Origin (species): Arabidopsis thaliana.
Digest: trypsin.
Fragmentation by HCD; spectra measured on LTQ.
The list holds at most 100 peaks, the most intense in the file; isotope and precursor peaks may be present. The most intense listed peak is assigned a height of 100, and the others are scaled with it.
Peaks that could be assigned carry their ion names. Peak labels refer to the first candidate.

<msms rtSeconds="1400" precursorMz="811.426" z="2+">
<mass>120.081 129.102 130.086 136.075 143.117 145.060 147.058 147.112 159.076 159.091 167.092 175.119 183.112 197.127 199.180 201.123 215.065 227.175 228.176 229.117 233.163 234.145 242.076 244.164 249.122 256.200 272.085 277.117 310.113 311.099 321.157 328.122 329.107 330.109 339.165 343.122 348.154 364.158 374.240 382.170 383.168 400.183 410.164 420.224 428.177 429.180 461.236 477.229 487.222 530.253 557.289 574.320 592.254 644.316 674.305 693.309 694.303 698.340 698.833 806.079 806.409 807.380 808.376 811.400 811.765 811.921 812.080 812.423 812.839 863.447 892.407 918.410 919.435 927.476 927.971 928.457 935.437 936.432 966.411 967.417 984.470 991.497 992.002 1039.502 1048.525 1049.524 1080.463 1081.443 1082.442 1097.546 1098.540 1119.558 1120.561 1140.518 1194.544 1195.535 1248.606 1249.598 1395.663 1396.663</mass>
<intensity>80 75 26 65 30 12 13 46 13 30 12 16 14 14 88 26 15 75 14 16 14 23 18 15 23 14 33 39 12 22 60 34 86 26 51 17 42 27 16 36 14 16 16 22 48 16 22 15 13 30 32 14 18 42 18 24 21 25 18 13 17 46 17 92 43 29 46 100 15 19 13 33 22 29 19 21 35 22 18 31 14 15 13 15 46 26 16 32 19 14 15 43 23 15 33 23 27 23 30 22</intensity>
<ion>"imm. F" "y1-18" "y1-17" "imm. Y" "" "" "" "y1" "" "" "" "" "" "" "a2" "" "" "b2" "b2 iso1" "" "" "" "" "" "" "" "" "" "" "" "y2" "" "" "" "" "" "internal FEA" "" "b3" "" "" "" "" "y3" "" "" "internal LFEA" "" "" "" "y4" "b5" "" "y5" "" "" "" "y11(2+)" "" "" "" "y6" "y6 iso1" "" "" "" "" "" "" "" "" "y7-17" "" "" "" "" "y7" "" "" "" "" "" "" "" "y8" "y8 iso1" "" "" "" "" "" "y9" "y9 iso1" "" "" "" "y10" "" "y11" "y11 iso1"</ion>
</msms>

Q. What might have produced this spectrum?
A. LLFEALQYSHVC[Propionamide]K [good]

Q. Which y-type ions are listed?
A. y1, y2, y3, y4, y5, y6, y7, y8, y9, y10 and y11.

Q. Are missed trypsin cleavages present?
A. Zero missed sites.

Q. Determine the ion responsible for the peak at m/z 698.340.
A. The signal at m/z 698.340 corresponds to y11(2+), namely the last 11 residues (FEALQYSHVCK), charge 2+.